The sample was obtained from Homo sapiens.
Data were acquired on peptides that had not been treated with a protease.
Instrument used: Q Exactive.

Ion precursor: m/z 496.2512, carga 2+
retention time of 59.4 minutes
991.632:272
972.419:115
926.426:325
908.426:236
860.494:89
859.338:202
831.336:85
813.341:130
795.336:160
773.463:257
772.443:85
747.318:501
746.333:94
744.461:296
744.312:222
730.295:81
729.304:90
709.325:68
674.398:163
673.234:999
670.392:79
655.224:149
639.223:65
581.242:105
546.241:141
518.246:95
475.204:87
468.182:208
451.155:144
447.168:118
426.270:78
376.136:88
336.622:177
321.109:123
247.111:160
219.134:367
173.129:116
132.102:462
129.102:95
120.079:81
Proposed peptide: APMM(ox)VSNIL
Certainty: 60%
Not ruled out: APM(ox)MVSNIL, probability 40%
Too few site-determining ions to place the modification firmly.
From protein: Mediator of RNA polymerase II transcription subunit 14 (MED14, O60244)
Taxon: Homo sapiens
Measured neutral mass: 990.488 Da
Fragment assignments under the best match: b7 = 747.32 | y1 = 132.10 | b5 = 546.24 | b4 = 447.17 | a5 = 518.25 | b7-H2O = 729.30 | b7-NH3 = 730.30